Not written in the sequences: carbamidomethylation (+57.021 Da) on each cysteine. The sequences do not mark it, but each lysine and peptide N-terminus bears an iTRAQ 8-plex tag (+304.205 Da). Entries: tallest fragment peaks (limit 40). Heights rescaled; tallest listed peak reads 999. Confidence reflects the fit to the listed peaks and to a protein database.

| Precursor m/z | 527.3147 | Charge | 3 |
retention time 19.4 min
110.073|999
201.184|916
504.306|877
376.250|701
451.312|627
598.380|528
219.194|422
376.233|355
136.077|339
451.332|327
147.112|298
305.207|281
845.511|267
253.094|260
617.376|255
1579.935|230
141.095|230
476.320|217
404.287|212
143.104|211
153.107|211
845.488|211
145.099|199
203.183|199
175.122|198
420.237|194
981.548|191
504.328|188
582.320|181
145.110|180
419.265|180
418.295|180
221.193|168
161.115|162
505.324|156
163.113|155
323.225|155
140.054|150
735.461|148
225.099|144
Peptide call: AQIIDHFK (confidence 0.50); alternatively AQLIDHFK (confidence 0.50)
I/L variants: identical fragment masses.
Observed mass: 1578.922 Da
Explained peaks, assuming the first:
immonium H: 110.073
b1: 376.250
y1: 451.312
a2: 476.320
b2: 504.306
y2: 598.380
b5: 845.511
prec: 1579.935

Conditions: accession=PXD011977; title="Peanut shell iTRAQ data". organism=Arachis hypogaea. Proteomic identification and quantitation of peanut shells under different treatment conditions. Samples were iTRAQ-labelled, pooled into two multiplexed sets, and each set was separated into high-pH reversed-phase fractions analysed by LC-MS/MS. The proteins underwent trypsin digestion. Instrument | TripleTOF 5600.